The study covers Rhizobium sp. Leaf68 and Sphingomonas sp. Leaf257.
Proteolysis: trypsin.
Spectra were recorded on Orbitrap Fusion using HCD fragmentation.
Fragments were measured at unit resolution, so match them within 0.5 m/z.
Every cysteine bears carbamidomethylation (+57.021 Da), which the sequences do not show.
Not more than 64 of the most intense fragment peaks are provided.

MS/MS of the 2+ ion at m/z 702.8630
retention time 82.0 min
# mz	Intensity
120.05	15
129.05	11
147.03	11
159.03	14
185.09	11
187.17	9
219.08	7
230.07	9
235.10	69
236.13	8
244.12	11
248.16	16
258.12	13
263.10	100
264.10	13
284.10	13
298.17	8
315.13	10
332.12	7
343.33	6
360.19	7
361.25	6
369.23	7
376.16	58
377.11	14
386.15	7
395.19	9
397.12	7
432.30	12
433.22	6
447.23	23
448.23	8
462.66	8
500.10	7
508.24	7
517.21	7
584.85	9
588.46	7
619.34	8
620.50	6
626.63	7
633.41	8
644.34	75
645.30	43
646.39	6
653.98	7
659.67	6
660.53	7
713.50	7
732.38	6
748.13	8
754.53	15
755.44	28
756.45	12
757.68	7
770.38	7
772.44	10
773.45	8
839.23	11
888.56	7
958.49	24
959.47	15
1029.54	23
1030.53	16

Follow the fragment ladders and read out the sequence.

Precursor at m/z 702.8630 and 2+, hence neutral mass 1403.711 Da.

y series, read from the C-terminus, beginning at water plus a proton (19.018):
y1 147.03: +128.01 = K/Q
y2 248.16: +101.13 = T
y3 361.25: +113.09 = L/I
y4 432.30: +71.05 = A
y6 644.34: +212.04 = a gap that fits D + P, or L/I + V (order open)
y7 772.44: +128.10 = K/Q
y8 958.49: +186.05 = W
y9 1029.54: +71.05 = A
Last y ion to MH+: 375.18 = residues not identified by this step

The b ions, taken from the N-terminus, build up from a proton (1.007):
b2 263.10: +262.09 = a gap that fits D + F, or D + M(+15.99), or M + M, or V + Y (order open)
b3 376.16: +113.06 = L/I
b4 447.23: +71.07 = A
b5 633.41: +186.18 = W

Putting the steps together: (262.09 Da)LAW(K/Q)(212.04 Da)ALT(K/Q). This is not a full sequence. Read L as L or I.

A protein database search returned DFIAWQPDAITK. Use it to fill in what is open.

262.09 Da is DF, whose residues add up to 262.095.
212.04 Da is PD, whose residues add up to 212.080.
Its calculated mass is 1403.709 Da, and the precursor gives 1403.711.

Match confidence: 0.99
Labelled peaks: 263.10 b2; 644.34 y6; 235.10 a2; 376.16 b3; 755.44 y7-NH3; 958.49 y8; 447.23 b4; 1029.54 y9; 248.16 y2; 1030.53 y9 M+1; 959.47 y8 M+1; 120.05 Imm-F; 159.03 Imm-W; 377.11 b3 M+1; 756.45 y7-NH3 M+1; 432.30 y4; 147.03 y1; 129.05 y1-H2O; 772.44 y7; 230.07 y2-H2O; 448.23 b4 M+1; 633.41 b5; 361.25 y3